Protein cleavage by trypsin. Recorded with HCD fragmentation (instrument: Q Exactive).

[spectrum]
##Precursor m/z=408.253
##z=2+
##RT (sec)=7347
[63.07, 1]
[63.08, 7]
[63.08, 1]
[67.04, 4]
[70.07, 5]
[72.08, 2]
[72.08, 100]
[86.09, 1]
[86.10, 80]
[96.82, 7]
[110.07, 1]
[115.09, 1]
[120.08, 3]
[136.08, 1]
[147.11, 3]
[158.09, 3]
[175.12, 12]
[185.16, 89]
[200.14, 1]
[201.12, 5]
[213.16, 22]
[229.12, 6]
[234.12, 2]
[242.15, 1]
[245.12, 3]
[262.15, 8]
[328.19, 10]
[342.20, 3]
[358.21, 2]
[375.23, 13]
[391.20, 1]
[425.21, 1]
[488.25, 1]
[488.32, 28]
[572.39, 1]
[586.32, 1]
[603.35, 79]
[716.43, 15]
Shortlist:
1. VLDLLSR [99%]
Modified residues: none
Molecular formula: C36H66N10O11
Bonds covered: 6 of 6
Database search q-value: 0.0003
Fragment annotation:
imm(V): 72.08
imm(L/I): 86.10
y1-NH3: 158.09
y1: 175.12
a2: 185.16
internal LS: 201.12
b2: 213.16
internal LD: 229.12
y2-NH3: 245.12
y2: 262.15
b3: 328.19
internal LDL: 342.20
y3-NH3: 358.21
y3: 375.23
y4: 488.32
y5-NH3: 586.32
y5: 603.35
y6: 716.43